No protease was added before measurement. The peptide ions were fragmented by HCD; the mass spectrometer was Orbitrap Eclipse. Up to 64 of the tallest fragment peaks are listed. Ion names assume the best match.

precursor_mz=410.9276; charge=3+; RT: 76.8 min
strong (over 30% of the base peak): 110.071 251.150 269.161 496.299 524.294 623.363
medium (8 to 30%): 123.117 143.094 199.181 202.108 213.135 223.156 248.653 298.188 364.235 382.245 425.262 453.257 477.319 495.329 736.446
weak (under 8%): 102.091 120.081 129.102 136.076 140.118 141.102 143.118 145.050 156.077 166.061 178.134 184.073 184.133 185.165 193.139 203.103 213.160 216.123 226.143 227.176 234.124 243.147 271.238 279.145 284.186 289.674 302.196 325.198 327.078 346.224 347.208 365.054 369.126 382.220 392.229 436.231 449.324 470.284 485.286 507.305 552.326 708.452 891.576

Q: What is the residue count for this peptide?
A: 12 residues.

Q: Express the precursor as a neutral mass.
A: First m/z − 1.00728, then × 3: 1229.761 Da.

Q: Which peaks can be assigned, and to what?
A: Imm-H = 110.071, a(2) = 141.102, internal VL-CO = 185.165, internal LL-CO = 199.181, internal VL = 213.160, internal LL = 227.176, y(2)-H2O = 251.150, y(2) = 269.161, b(3) = 325.198, y(3)-H2O = 364.235, b(4) = 382.220, y(3) = 382.245, a(5) = 425.262, b(5)-NH3 = 436.231, b(5) = 453.257, y(4)-H2O = 477.319, y(4) = 495.329, a(6) = 496.299, b(6) = 524.294, internal PRGAAV = 552.326, b(7) = 623.363, a(8) = 708.452, b(8) = 736.446

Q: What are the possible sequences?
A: APRGAAVLLLHL, very strong

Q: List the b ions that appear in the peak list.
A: b3, b4, b5, b6, b7 and b8.

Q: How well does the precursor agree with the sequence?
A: The computed m/z is 410.9276; the error is therefore +0.1 ppm.